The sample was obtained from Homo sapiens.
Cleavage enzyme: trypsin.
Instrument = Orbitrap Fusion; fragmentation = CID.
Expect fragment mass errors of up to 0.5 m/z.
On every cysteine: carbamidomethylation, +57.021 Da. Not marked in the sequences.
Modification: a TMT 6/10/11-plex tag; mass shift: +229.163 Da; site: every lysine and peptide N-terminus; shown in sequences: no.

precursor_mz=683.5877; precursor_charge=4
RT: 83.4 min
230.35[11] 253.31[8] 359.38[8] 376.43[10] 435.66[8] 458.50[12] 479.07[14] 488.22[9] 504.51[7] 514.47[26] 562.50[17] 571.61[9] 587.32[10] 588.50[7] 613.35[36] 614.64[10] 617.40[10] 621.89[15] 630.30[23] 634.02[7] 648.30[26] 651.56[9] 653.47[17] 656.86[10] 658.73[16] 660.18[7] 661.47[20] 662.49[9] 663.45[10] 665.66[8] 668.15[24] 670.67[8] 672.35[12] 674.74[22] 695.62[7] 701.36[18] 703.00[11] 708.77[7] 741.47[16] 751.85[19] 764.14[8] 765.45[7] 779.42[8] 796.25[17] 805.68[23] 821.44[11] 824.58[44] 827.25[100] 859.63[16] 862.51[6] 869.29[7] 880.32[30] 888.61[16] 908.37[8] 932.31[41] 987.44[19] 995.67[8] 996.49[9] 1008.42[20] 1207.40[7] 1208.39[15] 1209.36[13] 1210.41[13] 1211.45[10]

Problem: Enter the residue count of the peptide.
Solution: Length: 21 residues.

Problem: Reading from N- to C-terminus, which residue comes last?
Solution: Histidine (H)

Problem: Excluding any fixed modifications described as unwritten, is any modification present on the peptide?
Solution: Modified: yes (oxidation on M14).

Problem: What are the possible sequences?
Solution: NLGVQQSQGWVHYM[Oxidation]IHEPEPH
Posterior probability: 95%

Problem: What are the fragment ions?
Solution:
- y2, 253.31
- y10^2, 653.47
- y11^2, 703.00
- y12^2, 796.25
- y13^2, 824.58
- y14^2, 888.61
- y15^2, 932.31
- y15^3, 621.89
- b3, 514.47
- b4, 613.35
- b5, 741.47
- b6, 869.29
- b16^3, 708.77
- b19^3, 827.25
- b20^3, 859.63
- y4 or b7^2, 479.07

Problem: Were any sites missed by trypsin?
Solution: It has none.